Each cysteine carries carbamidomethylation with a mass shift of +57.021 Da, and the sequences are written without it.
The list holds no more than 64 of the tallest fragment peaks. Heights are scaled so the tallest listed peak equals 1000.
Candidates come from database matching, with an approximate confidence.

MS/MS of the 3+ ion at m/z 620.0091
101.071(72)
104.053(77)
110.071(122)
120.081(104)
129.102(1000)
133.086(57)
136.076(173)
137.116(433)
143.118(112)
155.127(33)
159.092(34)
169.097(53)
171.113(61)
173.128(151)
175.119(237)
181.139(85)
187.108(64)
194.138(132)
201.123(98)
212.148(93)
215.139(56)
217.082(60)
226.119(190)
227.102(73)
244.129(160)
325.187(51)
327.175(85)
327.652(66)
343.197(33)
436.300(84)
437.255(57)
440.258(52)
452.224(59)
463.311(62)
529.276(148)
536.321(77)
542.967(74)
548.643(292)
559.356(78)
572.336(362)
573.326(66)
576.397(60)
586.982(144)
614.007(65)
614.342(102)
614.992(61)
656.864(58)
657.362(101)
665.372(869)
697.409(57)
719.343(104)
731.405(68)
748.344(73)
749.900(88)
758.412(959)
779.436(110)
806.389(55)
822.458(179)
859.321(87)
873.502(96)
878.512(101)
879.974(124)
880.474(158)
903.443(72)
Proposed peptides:
* VDKWWGNRKELATVR	secure
Elemental formula: C84H132N26O22; Calculated mass: 1857.0009 Da; Mass error: +2.4 ppm; Share of listed intensity explained: 44%; Protein match: Large ribosomal subunit protein uL6 (RPL9, P32969); Location: 57-71; Observed mass: 1857.005 Da
Marked peaks: 159.092 [imm(W)]; 175.119 [y1]; 187.108 [a2]; 325.187 [b3-H2O]; 343.197 [b3]; 529.276 [b4]; 548.643 [y13+++]; 559.356 [y5]; 572.336 [y10++]; 586.982 [y14+++]; 614.007 [parent-H2O+++]; 614.342 [parent-H2O+++ isotope]; 656.864 [y11-NH3++]; 665.372 [y11++]; 749.900 [y12-NH3++]; 758.412 [y12++]; 822.458 [y13++]; 879.974 [y14++]; 880.474 [y14++ isotope]

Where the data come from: The biological source of the sample is Homo sapiens. Sample details: material: cell lysate; method: SILAC, Q Exactive; silac pair: MCF-10A vs MCF-7. Proteolytic enzyme: trypsin. Acquired with HCD fragmentation.